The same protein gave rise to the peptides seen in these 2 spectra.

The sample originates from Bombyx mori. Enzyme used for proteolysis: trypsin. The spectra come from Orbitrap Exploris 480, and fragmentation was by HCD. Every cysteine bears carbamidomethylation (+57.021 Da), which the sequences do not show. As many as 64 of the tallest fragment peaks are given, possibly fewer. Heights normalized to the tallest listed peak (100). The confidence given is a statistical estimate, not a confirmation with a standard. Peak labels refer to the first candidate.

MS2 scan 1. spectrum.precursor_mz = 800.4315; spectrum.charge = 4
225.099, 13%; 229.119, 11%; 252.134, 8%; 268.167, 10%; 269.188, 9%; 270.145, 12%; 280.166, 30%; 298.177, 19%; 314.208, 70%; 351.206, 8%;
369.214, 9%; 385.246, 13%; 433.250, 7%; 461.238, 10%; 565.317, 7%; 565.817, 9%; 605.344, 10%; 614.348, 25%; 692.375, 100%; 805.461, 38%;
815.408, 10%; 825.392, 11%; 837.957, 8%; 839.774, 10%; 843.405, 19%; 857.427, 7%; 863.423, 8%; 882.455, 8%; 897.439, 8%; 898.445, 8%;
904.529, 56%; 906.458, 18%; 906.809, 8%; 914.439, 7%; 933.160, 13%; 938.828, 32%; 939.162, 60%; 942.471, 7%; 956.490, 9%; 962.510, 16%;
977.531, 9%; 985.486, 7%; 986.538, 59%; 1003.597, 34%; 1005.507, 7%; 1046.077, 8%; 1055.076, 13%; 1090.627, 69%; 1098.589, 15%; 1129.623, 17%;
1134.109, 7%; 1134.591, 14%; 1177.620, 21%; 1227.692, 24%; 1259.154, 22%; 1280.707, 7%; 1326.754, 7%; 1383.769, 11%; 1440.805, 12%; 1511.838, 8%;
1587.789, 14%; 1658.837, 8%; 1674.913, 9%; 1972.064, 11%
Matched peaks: 692.375 = y_6; 805.461 = y_7 +I; 904.529 = y_8 +V; 1003.597 = y_9 +V; 1090.627 = y_10 +S; 1227.692 = y_11 +H; 614.348 = y_11(2+); 1326.754 = y_12 +V; 1383.769 = y_13 +G; 1440.805 = y_14 +G; 1511.838 = y_15 +A; 1674.913 = y_16 +Y; 837.957 = y_16(2+); 1972.064 = y_19 +PTV; 986.538 = y_19(2+); 1055.076 = y_20(2+) +H; 1098.589 = y_21(2+) +S; 1134.109 = y_22(2+) +A; 1177.620 = y_23(2+) +S; 1259.154 = y_24(2+) +Y; 839.774 = y_24(3+); 938.828 = y_27(3+) +PTV; 962.510 = y_28(3+) +A; 314.208 = b_3 +TLV; 385.246 = b_4 +A; 605.344 = y_11-18(2+); 977.531 = y_19-18(2+); 1046.077 = y_20-18(2+); 225.099 = int. SH; 252.134 = int. APT-18; 268.167 = int. VAP; 270.145 = int. APT; 280.166 = int. PTV-18; 298.177 = int. PTV; 369.214 = int. VAPT; 461.238 = int. PTVY; 939.162 = y_27(3+)+i
Peptide: TLVAPTVYSASHPTVYAGGVHSVVIPSLYGR [confident, 99%]

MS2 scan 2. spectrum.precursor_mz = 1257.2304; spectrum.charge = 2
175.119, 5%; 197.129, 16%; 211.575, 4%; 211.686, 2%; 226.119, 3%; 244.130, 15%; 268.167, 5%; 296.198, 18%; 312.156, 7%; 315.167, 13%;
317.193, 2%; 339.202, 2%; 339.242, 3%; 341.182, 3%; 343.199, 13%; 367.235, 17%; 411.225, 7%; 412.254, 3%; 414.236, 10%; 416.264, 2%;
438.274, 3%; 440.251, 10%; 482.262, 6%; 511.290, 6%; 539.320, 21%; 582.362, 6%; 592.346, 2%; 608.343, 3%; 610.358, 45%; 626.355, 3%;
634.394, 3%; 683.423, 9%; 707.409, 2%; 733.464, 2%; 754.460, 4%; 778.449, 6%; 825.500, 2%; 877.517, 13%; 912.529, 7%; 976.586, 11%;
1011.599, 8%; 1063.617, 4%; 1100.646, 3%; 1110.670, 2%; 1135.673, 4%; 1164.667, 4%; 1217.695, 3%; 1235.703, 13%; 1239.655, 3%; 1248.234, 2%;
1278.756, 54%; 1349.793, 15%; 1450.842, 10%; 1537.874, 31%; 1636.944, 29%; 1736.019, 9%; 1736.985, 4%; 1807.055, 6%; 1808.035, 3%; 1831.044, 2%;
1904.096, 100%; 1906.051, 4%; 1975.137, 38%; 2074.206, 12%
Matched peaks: 175.119 = y_1 +R; 317.193 = y_3 +AA; 416.264 = y_4 +V; 683.423 = y_7 +PAV; 754.460 = y_8 +A; 825.500 = y_9 +A; 912.529 = y_10 +S; 1011.599 = y_11 +V; 1110.670 = y_12 +V; 1278.756 = y_14 +PA; 1349.793 = y_15 +A; 1450.842 = y_16 +T; 1537.874 = y_17 +S; 1636.944 = y_18 +V; 1736.019 = y_19 +V; 1807.055 = y_20 +A; 1904.096 = y_21 +P; 1975.137 = y_22 +A; 2074.206 = y_23 +V; 1135.673 = y_25(2+) +PV; 244.130 = b_2 +KD; 341.182 = b_3 +P; 440.251 = b_4 +V; 539.320 = b_5 +V; 610.358 = b_6 +A; 707.409 = b_7 +P; 778.449 = b_8 +A; 877.517 = b_9 +V; 976.586 = b_10 +V; 1063.617 = b_11 +S; 1164.667 = b_12 +T; 1235.703 = b_13 +A; 1831.044 = b_20; 226.119 = b_2-18; 592.346 = b_6-18; 1217.695 = b_13-18; 412.254 = a_4; 582.362 = a_6; 1248.234 = parent-18(2+); 197.129 = int. PV; 268.167 = int. VAP; 296.198 = int. PVV; 312.156 = int. DPV; 339.202 = int. VAPA; 367.235 = int. PVVA; 411.225 = int. DPVV; 438.274 = int. PAVVA
Peptide: KDPVVAPAVVSTAPAVVSAAPAVVAAR [confident, 98%]

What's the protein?
Putative cuticle protein (BmorCPR59, C0H6Q1).

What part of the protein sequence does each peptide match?
KDPVVAPAVVSTAPAVVSAAPAVVAAR (91-117), TLVAPTVYSASHPTVYAGGVHSVVIPSLYGR (136-166).

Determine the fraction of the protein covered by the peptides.
A total of 58 of 203 residues (29%).